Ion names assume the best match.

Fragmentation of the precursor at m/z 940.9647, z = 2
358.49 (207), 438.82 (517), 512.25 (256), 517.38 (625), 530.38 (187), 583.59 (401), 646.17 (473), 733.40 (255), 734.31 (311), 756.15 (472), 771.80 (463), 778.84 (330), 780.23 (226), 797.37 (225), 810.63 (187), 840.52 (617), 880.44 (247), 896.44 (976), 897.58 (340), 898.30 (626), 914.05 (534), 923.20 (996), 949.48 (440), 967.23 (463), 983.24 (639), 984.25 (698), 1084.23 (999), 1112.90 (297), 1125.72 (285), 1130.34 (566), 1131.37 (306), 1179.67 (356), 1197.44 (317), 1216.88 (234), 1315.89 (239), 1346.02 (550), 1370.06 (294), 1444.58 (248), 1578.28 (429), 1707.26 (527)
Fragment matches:
517.38 y4
646.17 y5
733.40 y6
896.44 y7
983.24 y8
1084.23 y9
1197.44 y10
512.25 b5
797.37 b8
898.30 b9
880.44 b9-H2O
897.58 y7 13C
Suggested sequence: (+26)-DSGIIATLTSYSENVER
Confidence: very likely
Alternative assignments: none found
Theoretical neutral mass: 1879.9163 Da
Mass error: -0.8 ppm
Explained intensity: 34%
Bond coverage: 8 of 16
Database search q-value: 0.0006
Protein match: Protein TANC2 (TANC2, Q9HCD6)
Stretches of unproven order: D1-I5, A6-T7, N14-R17

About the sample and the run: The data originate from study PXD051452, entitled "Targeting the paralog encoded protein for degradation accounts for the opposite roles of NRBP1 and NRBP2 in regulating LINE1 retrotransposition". Sample: Homo sapiens. The sample: strain: MCF-7; material: cells; extract: immunoprecipitate, in-gel trypsin digest. Protein cleavage by trypsin. Fragments were measured at unit resolution, so match them within 0.5 m/z.